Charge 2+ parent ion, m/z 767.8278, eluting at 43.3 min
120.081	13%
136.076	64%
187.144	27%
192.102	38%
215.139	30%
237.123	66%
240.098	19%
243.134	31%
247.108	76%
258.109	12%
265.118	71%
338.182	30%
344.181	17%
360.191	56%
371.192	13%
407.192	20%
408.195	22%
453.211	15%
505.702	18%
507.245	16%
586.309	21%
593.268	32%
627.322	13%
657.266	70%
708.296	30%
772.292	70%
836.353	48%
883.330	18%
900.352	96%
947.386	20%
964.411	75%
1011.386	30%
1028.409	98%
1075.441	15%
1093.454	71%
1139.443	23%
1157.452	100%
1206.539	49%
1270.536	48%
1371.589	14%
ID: YTLEQQDGM[Oxidation]DRY (confident, 99%)
Modifications: oxidation on M9
Chemical formula: C64H95N17O25S
Explained intensity: 90%
Backbone bonds with an ion: 9 of 11
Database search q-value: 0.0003
Protein match: Integrin beta-2 (ITGB2, P05107)
Protein's organism: Homo sapiens
Labelled peaks:
338.182 → y2
453.211 → y3
657.266 → y5
772.292 → y6
900.352 → y7
1028.409 → y8
1157.452 → y9
1270.536 → y10
1371.589 → y11
265.118 → b2
507.245 → b4
593.268 → y5-CH4SO
708.296 → y6-CH4SO
836.353 → y7-CH4SO
883.330 → y7-NH3
964.411 → y8-CH4SO
1011.386 → y8-NH3
505.702 → y8-H2O++
1093.454 → y9-CH4SO
1139.443 → y9-H2O
1206.539 → y10-CH4SO
247.108 → b2-H2O
360.191 → b3-H2O
237.123 → a2
187.144 → int. TL-CO
215.139 → int. TL
240.098 → int. EQ-H2O
243.134 → int. LE
258.109 → int. EQ
344.181 → int. TLE
371.192 → int. LEQ
136.076 → imm Y

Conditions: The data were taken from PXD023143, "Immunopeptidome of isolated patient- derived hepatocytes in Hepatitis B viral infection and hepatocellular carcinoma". The sample was sourced from Homo sapiens. The sample: extract: HLA-I bound peptides (immunoprecipitation). Enzyme field: none; sample not digested. Fragmentation by HCD; spectra measured on Orbitrap Fusion Lumos.